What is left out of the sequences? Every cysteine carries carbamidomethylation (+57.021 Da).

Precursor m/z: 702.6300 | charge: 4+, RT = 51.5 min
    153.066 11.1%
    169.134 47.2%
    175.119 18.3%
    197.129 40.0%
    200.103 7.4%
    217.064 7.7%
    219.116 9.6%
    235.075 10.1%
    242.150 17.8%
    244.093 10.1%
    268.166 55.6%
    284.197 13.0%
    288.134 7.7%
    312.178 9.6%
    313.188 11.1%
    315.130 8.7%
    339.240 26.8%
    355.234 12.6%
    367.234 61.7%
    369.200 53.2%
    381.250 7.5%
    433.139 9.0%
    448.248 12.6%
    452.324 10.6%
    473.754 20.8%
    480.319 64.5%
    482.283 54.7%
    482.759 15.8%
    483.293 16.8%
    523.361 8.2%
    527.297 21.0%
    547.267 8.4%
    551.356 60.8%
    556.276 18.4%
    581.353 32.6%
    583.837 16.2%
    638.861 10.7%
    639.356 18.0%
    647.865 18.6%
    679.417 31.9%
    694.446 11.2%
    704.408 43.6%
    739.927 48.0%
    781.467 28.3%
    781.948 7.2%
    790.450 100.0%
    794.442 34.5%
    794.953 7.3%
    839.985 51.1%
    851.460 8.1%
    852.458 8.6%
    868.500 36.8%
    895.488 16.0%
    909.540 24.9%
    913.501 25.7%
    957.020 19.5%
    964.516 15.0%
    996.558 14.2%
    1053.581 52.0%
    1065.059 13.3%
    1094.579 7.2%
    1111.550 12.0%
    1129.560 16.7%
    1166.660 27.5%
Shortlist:
1) PVAVLAQDTSM[Oxidation]VTALQLGQSSLVLGHR | 99%
Modified residues: oxidation on M11; Elemental formula: C121H207N35O39S; Explained intensity: 86%; Cleavages seen: 24 of 26; Taxon: Homo sapiens; Observed mass: 2806.491 Da; Order not shown by the fragments: P1-V2, S21-L22
Fragment assignments: 790.450: y15 2+, 480.319: b5, 367.234: b4, 551.356: b6, 268.166: b3, 482.283: y4, 369.200: y3, 1053.581: y10, 839.985: y16 2+, 739.927: y14 2+, 169.134: a2, 704.408: y13 2+, 197.129: b2, 868.500: y8, 794.442: b8, 581.353: y5, 679.417: b7, 781.467: y7, 1166.660: y11, 339.240: a4, 913.501: y17 2+, 527.297: y10 2+, 957.020: y18 2+, 647.865: y12 2+, 175.119: y1, 639.356: y12-NH3 2+, 242.150: int LQ, 1129.560: b11, 583.837: y11 2+, 895.488: b9, 964.516: b10-H2O, 996.558: y9, 1065.059: y20 2+, 284.197: int AVL, 355.234: int LQL, 1111.550: b11-H2O, 313.188: int LAQ, 638.861: y12-H2O 2+, 452.324: a5, 235.075: int SM[Oxidation], 244.093: int QD, 312.178: y2, 315.130: int AQD, 523.361: a6, 217.064: int SM[Oxidation]-H2O, 200.103: int AQ

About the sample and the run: Species sampled: Homo sapiens. The protein sample was treated with trypsin for digestion. For these spectra the fragmentation method was HCD.